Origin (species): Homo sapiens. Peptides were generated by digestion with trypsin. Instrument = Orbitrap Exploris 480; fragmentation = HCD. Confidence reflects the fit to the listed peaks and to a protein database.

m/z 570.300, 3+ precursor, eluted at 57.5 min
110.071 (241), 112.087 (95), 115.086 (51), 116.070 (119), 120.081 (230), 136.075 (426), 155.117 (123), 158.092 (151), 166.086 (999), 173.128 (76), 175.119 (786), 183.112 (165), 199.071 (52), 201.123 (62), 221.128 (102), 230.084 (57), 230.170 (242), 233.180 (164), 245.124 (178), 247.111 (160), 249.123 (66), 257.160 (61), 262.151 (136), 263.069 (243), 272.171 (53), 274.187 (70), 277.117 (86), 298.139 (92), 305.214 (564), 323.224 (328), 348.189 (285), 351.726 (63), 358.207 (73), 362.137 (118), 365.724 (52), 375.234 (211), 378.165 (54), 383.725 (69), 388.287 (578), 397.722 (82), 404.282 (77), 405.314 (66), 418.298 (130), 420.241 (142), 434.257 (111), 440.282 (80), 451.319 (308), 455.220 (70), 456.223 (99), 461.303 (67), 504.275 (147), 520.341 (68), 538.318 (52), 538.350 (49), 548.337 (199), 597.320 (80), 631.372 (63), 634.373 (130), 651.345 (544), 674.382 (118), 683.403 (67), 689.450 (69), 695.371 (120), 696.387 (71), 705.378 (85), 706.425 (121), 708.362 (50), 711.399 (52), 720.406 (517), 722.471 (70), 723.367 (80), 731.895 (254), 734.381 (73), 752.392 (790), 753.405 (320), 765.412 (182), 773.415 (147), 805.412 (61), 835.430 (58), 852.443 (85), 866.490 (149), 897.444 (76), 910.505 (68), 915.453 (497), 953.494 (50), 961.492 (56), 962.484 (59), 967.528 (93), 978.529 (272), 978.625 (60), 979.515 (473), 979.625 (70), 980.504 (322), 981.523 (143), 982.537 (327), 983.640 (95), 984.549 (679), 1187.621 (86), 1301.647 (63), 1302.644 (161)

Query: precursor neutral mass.
1707.878 Da, found by subtracting 1.00728 from the m/z and multiplying the difference by 3.

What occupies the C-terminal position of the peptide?
R, arginine.

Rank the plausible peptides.
VM[+15.9949]DK[+304.2071]YTFELSR, 99%

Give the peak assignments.
112.087 R-NH3 immonium
120.081 F immonium
136.075 Y immonium
158.092 y1-NH3
175.119 y1
183.112 b2-CH4SO
245.124 y2-NH3
247.111 b2
262.151 y2
298.139 b3-CH4SO
305.214 intact tag
358.207 y3-NH3
362.137 b3
375.234 y3
378.165 internal TFE
397.722 b4 2+
504.275 y4
651.345 y5
674.382 y8 2+
695.371 internal M[+15.9949]DK[+304.2071]
711.399 internal DK[+304.2071]Y
731.895 y9 2+
734.381 y6-H2O
752.392 y6
773.415 y10-CH4SO 2+
805.412 y10 2+
897.444 y7-H2O
915.453 y7

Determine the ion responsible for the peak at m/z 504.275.
mz=504.275; ion=y4; description=the last 4 residues (ELSR), charge 1+

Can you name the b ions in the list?
b2, b3 and b4.